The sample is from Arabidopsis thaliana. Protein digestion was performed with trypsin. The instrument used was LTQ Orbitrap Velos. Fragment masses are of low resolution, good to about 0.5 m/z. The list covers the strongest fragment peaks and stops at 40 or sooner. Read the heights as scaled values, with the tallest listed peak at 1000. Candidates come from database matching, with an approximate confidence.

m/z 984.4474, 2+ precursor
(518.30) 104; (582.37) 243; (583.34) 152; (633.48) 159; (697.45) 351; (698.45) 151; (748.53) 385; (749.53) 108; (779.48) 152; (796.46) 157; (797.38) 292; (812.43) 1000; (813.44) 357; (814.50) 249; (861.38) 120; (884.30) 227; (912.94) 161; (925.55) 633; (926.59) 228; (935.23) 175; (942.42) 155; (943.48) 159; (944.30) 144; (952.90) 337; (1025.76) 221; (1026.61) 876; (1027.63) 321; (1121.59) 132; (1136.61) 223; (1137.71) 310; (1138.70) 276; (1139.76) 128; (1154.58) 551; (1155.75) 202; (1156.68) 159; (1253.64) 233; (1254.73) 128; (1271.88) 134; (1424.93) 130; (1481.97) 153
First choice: SGGGGGGGGGNVQTIDDFM(+15.99)LR
P(correct): 0.99
Modifications: oxidation on M19
Formula: C79H126N26O31S
Explained intensity: 60%
Measured neutral mass: 1966.880 Da
Annotation: 582.37 (y4); 697.45 (y5); 698.45 (y5+i); 796.46 (b12-H2O); 797.38 (b12-NH3); 812.43 (y6); 813.44 (y6+i); 884.30 (y18^2); 925.55 (y7); 926.59 (y7+i); 942.42 (b13); 1026.61 (y8); 1027.63 (y8+i); 1136.61 (y9-H2O); 1154.58 (y9); 1155.75 (y9+i); 1253.64 (y10 or b16-H2O)